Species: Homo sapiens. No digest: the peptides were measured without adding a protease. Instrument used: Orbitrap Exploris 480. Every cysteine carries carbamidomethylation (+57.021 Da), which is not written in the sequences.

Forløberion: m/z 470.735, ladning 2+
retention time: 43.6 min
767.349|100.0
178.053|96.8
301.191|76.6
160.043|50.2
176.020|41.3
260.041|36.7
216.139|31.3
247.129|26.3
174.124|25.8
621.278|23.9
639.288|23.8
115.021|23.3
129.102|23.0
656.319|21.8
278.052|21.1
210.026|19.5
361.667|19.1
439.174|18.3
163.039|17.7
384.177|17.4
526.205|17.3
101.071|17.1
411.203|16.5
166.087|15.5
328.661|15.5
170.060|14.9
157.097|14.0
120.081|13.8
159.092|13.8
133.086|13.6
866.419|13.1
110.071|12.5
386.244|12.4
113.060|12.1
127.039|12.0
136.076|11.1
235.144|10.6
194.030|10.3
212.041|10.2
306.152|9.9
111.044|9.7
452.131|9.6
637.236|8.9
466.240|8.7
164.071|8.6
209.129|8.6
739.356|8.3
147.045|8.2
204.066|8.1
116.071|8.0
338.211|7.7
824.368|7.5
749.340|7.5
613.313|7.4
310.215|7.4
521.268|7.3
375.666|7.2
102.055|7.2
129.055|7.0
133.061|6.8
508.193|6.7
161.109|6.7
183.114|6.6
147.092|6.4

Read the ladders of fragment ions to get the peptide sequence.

The neutral mass calculated from the precursor m/z 470.735 and charge 2+ is 939.455 Da.

The b ions, taken from the N-terminus, build up from a proton (1.007):
b? 439.174: +438.167 = a stretch that the mass alone does not identify
b? 526.205: +87.031 = S
b? 639.288: +113.083 = L/I
b? 767.349: +128.061 = Q
b? 866.419: +99.070 = V
Difference between MH+ less water and the last b ion: 56.03 = G with the terminal -0.98

Putting the steps together: [438.167]SLQVG-[Amidated]. This is not a full sequence. Mass does not tell L from I, so L stands for either.

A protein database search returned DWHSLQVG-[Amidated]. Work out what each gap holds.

DWH accounts for the 438.167 gap (calc. 438.165).
The peptide's calculated mass is 939.456 Da.

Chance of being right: 0.99
Peak identities: 174.12 = y2 | 439.17 = b3 | 526.21 = b4 | 639.29 = b5 | 767.35 = b6 | 384.18 = b6^2 | 866.42 = b7 | 508.19 = b4-H2O | 621.28 = b5-H2O | 749.34 = b6-H2O | 375.67 = b6-NH3^2 | 739.36 = a6 | 466.24 = internal HSLQ | 101.07 = Imm-Q | 110.07 = Imm-H | 159.09 = Imm-W